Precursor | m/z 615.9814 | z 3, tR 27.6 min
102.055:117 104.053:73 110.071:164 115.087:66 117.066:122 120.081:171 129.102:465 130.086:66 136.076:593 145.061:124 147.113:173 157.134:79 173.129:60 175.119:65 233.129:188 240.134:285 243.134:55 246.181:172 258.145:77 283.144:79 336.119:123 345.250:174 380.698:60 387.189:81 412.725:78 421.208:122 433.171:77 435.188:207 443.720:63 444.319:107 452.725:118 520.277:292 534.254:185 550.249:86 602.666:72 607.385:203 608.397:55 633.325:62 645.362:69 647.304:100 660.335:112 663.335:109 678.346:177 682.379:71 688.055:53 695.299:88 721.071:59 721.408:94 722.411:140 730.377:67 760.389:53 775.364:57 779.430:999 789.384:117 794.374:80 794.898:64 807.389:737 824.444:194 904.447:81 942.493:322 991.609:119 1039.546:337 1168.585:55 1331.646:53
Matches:
* GSLEKYEPYGDYVVVK (secure)
Mods: none | Elemental formula: C86H128N18O27 | Mass error: +1.5 ppm | Explained intensity: 77% | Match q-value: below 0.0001 | Neutral mass: 1844.922 Da
Fragment annotation: 147.113 -> y1 | 246.181 -> y2 | 345.250 -> y3 | 173.129 -> y3²⁺ | 444.319 -> y4 | 607.385 -> y5 | 722.411 -> y6 | 779.430 -> y7 | 942.493 -> y8 | 1039.546 -> y9 | 520.277 -> y9²⁺ | 1168.585 -> y10 | 1331.646 -> y11 | 730.377 -> y12²⁺ | 794.898 -> y13²⁺ | 145.061 -> b2 | 258.145 -> b3 | 387.189 -> b4 | 678.346 -> b6 | 807.389 -> b7 | 904.447 -> b8 | 452.725 -> b8²⁺ | 534.254 -> b9²⁺ | 129.102 -> y1-H2O | 130.086 -> y1-NH3 | 240.134 -> b3-H2O | 660.335 -> b6-H2O | 789.384 -> b7-H2O | 443.720 -> b8-H2O²⁺ | 117.066 -> a2 | 243.134 -> LE internal | 336.119 -> YGD internal | 421.208 -> EKY internal | 433.171 -> PYGD internal | 435.188 -> GDYV internal | 550.249 -> EKYE internal | 695.299 -> PYGDYV internal | 102.055 -> Imm-E | 136.076 -> Imm-Y

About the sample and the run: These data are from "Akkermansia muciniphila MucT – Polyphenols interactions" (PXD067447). Source organism: Akkermansia muciniphila ATCC BAA-835. Recorded for this sample: strain: MucT (ATCC BAA-835); material: cells; medium: basal medium; treatment: vehicle control; time: 12 h. Protein cleavage by trypsin. MS/MS on Orbitrap Exploris 480, fragmentation by HCD.